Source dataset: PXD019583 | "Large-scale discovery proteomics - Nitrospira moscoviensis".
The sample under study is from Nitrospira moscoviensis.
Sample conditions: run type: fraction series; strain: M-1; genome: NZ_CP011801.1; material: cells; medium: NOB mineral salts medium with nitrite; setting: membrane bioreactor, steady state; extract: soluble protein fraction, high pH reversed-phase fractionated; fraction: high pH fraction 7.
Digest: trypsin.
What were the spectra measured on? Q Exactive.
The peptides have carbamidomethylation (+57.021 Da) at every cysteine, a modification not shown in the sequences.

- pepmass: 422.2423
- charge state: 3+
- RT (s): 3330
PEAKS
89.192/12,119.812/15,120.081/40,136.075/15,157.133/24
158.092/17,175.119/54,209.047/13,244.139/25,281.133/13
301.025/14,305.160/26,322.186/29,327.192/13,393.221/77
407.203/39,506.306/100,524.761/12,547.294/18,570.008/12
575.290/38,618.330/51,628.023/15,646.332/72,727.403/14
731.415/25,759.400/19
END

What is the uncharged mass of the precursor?
Neutral mass = 3 × (m/z − 1.00728) = 1263.705 Da.

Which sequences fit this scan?
SRYPAAILAFR - 99%

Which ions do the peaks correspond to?
175.12 -> y1, 322.19 -> y2, 393.22 -> y3, 506.31 -> y4, 244.14 -> b2, 407.20 -> b3, 575.29 -> b5, 646.33 -> b6, 759.40 -> b7, 158.09 -> y1-NH3, 305.16 -> y2-NH3, 547.29 -> a5, 618.33 -> a6, 731.42 -> a7, 120.08 -> Imm-F, 136.08 -> Imm-Y

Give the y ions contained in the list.
y1, y2, y3 and y4.

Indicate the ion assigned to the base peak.
m/z 506.306 is due to y4, that is, the last 4 residues (LAFR), charge 1+.

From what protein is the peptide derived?
Putative Phosphatidylinositol alpha-mannosyltransferase (NITMOv2_3525, A0A0K2GH39), residues 62 to 72.

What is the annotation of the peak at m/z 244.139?
m/z 244.139 represents b2, namely the first 2 residues (SR), charge 1+.